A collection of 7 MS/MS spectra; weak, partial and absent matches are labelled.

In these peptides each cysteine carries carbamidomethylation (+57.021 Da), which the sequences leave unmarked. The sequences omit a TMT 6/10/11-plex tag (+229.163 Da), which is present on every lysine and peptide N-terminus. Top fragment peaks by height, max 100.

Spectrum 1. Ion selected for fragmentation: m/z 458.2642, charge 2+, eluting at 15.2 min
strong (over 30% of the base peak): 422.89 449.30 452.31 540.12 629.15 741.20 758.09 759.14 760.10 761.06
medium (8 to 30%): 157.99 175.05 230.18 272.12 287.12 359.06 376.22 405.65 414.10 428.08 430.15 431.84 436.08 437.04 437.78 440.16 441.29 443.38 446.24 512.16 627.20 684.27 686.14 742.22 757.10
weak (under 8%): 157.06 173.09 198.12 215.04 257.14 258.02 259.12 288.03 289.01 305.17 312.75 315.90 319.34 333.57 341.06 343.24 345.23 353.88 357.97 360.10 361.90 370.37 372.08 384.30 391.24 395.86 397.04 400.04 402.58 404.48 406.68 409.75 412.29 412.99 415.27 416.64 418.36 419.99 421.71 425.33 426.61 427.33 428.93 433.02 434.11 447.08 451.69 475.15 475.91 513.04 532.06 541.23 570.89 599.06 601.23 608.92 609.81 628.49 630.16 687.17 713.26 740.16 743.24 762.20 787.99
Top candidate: GPGVSGGR
Match probability: 0.90
Mass error: +0.2 ppm
Matched intensity: 34%
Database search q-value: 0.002
Measured neutral mass: 914.514 Da
Assignments:
y1 +R: 175.05
y3 +GG: 289.01
y4 +S: 376.22
y5 +V: 475.15
y7 +PG: 629.15
b1 +G: 287.12
b4 +PGV: 540.12
b5 +S: 627.20
b6 +G: 684.27
b7 +G: 741.20
y1-NH3: 157.99
y4-NH3: 359.06
a1: 259.12
p-H2O++: 449.30
y4-NH3 13C: 360.10
b4 13C: 541.23
y7 13C: 630.16
b7 13C: 742.22

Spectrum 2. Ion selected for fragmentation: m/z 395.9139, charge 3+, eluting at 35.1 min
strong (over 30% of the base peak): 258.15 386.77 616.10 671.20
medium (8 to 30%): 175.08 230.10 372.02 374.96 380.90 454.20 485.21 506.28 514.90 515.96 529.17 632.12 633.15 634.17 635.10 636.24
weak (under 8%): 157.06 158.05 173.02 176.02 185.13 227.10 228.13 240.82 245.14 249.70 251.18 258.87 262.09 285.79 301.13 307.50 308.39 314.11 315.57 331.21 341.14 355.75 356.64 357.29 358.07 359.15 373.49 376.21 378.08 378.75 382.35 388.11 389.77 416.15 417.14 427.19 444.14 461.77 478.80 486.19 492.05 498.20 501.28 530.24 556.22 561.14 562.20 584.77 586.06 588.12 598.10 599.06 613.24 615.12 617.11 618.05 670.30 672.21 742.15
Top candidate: AALADALRR
Match probability: 0.95
Mass error: +0.5 ppm
Matched intensity: 37%
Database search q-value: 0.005
Measured neutral mass: 1184.720 Da
Assignments:
y1 +R: 175.08
y3 +LR: 444.14
y4++ +A: 258.15
y5++ +D: 315.57
b2 +AA: 372.02
b3 +L: 485.21
b4 +A: 556.22
b5 +D: 671.20
b8++ +ALR: 506.28
b3 13C: 486.19
b5 13C: 672.21

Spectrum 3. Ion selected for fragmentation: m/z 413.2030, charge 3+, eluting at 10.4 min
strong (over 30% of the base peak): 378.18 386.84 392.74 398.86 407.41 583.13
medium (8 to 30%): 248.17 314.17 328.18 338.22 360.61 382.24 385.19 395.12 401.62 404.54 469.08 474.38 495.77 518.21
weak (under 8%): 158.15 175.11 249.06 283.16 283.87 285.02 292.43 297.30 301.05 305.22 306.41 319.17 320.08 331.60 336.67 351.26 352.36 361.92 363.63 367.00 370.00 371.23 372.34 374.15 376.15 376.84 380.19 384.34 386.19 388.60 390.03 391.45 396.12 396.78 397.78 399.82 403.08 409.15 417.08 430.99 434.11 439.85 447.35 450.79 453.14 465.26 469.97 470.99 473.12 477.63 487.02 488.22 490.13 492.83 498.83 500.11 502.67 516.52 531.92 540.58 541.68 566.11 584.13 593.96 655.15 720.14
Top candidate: not identified
Measured neutral mass: 1236.587 Da

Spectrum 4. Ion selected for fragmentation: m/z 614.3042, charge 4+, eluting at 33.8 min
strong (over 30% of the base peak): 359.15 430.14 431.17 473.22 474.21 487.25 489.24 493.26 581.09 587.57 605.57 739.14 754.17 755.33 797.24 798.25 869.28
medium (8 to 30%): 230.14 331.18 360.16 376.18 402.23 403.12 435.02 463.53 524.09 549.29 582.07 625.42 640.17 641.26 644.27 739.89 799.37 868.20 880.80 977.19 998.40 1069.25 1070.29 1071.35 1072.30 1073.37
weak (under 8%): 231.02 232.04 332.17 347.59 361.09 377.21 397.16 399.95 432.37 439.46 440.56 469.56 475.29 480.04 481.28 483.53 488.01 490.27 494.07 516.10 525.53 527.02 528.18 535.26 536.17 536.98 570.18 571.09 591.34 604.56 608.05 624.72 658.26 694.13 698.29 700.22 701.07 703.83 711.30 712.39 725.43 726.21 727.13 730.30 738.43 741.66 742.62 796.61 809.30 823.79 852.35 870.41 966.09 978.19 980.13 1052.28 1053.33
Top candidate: no reliable match
Measured neutral mass: 2453.188 Da

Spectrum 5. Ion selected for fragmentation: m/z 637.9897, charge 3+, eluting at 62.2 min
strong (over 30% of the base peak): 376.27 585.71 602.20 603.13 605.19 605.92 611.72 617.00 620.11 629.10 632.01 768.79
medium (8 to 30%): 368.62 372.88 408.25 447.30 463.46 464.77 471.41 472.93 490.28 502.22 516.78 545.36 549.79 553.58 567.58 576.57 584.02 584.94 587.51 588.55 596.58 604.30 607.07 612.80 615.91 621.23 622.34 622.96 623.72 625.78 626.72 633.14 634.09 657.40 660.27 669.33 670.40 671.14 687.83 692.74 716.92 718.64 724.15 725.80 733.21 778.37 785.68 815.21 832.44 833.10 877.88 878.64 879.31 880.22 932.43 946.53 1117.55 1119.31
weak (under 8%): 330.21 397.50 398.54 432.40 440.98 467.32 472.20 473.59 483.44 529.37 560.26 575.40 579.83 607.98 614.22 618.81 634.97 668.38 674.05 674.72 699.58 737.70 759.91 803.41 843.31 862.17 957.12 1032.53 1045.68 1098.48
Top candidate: EITEACVGSCEAK
Match probability: 0.95
Mass error: -0.6 ppm
Matched intensity: 20%
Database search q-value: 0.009
Measured neutral mass: 1910.947 Da
Assignments:
y1 +K: 376.27
y2 +A: 447.30
y6++: 440.98
y7++ +V: 490.28
y9++ +AC: 605.92
b6++: 467.32
b7 +V: 1032.53
b7++: 516.78
b12++: 768.79
b9-H2O++: 579.83
b12-H2O++: 759.91
a3 or b8++: 545.36
p-H2O+++: 632.01

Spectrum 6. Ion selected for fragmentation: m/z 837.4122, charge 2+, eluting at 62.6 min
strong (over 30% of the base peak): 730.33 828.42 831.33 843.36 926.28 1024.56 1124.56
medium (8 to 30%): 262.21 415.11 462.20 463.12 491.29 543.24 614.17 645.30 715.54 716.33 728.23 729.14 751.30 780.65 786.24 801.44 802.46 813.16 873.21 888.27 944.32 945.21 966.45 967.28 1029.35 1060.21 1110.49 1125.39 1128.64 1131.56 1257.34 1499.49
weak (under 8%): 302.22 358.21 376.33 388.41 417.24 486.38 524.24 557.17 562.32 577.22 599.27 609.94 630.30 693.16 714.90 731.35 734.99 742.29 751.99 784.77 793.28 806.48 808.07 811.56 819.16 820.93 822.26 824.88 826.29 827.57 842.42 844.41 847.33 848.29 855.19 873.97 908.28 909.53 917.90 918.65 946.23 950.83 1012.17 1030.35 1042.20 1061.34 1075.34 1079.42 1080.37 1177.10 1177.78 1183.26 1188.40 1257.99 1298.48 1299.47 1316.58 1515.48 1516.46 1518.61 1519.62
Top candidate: none found
Measured neutral mass: 1672.810 Da

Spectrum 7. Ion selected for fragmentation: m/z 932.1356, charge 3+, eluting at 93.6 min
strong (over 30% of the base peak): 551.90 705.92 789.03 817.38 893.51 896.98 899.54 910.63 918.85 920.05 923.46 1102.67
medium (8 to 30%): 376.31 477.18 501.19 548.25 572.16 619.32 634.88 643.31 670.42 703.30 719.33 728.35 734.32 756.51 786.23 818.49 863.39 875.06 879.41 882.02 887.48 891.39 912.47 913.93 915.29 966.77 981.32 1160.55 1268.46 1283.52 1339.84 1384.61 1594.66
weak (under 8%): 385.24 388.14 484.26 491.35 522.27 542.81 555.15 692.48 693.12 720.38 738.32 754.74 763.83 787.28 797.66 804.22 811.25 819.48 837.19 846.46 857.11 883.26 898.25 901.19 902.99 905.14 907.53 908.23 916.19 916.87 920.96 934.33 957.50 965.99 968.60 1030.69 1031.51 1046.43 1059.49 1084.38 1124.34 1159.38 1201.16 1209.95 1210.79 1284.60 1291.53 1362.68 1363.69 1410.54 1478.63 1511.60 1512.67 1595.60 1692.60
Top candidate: QADVPAAVTDAAATT[Phospho]PAAEDAATK
Match probability: 0.98
Mass error: +0.4 ppm
Matched intensity: 33%
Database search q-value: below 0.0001
Measured neutral mass: 2793.385 Da
Assignments:
y1 +K: 376.31
y2 +T: 477.18
y3 +A: 548.25
y4 +A: 619.32
y5 +D: 734.32
y6 +E: 863.39
y7 +A: 934.33
y9 +PA: 1102.67
y9++: 551.90
y10 +T[Phospho]: 1283.52
y11 +T: 1384.61
y12++ +A: 728.35
y13++ +A: 763.83
y15++ +DA: 857.11
y16++ +T: 907.53
b4: 643.31
b6 +PA: 811.25
b8 +AV: 981.32
b11 +TDA: 1268.46
b11++: 634.88
b12 +A: 1339.84
b12++: 670.42
b13 +A: 1410.54
b13++: 705.92
b14 +T: 1511.60
b14++: 756.51
b15 +T[Phospho]: 1692.60
b18++ +PAA: 966.77
y12-H2O++: 719.33
b15-H3PO4: 1594.66
b17-H3PO4++: 882.02
p-H3PO4+++: 899.54
y10 13C: 1284.60
b14 13C: 1512.67
b15-H3PO4 13C: 1595.60

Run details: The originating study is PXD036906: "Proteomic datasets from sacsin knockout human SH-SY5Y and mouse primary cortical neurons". The sample comes from Mus musculus. The peptides come from proteins digested with trypsin. The data were collected using CID fragmentation. Low-resolution MS/MS; allow 0.5 m/z on fragment masses.